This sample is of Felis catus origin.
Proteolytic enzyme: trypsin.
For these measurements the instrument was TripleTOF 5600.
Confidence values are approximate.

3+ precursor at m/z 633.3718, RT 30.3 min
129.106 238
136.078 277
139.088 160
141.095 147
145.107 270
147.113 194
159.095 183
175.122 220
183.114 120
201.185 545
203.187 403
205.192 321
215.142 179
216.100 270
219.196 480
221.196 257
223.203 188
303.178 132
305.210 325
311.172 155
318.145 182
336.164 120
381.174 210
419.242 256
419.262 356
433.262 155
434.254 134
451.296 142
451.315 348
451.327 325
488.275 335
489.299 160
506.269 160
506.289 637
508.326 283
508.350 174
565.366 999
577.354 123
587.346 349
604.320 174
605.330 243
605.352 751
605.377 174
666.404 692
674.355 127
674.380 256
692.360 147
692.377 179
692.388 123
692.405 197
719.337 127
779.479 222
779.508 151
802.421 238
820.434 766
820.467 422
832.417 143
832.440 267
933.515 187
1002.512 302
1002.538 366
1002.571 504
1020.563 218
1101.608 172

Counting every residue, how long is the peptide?
Peptide length = 13 residues.

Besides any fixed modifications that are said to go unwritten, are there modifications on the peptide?
Yes, record an iTRAQ 8-plex tag on the N-terminus and an iTRAQ 8-plex tag on K13.

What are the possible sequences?
(+304.21)-NSVSQISVLTGGK(+304.21), probability 0.99

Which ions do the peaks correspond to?
y3 565.37, b5 820.43, b3 605.35, y4 666.40, b2 506.29, b7-H2O 1002.54, b1 419.26, b3-H2O 587.35, y1 451.32, b2-H2O 488.28, tag ion 305.21, b4-H2O 674.38, b5-H2O 802.42, y5 779.48, b7 1020.56, b6 933.52, y2 508.35, b8-H2O 1101.61, a3 577.35, b4 692.39